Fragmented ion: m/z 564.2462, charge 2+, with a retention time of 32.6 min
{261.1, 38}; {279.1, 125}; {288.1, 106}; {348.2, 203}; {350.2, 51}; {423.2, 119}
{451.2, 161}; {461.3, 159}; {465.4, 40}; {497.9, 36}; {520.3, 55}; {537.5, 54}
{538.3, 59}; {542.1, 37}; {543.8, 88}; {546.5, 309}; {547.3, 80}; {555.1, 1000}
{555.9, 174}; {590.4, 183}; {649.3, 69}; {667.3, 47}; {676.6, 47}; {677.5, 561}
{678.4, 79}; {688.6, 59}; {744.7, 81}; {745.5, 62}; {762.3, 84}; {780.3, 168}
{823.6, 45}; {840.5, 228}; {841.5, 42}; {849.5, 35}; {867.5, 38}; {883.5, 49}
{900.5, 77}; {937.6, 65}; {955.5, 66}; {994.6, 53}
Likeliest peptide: N[+0.9840]GDYSELSNK
Probability correct: 99%
Molecular formula: C46H70N12O21 | Mass error: -0.0 ppm | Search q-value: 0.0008 | Neutral mass: 1126.478 Da | Order not shown by the fragments: N1-G2, N9-K10
Matched peaks:
261.1: y2
288.1: b3
348.2: y3
423.2: a4
451.2: b4
461.3: y4
520.3: b5-H2O
538.3: b5
555.1: prec-H2O²⁺
590.4: y5
649.3: b6-H2O
667.3: b6
677.5: y6
678.4: y6 isotope
762.3: b7-H2O
780.3: b7
840.5: y7
841.5: y7 isotope
849.5: b8-H2O
867.5: b8
937.6: y8-H2O
955.5: y8
994.6: y9-H2O

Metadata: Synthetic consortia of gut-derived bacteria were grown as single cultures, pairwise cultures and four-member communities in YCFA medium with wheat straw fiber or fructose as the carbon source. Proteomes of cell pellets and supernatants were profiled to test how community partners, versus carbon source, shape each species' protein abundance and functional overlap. Experimental condition: medium: YCFA medium. The digestion used trypsin. The fragmentation method was CID. Low-resolution MS/MS; allow 0.5 m/z on fragment masses.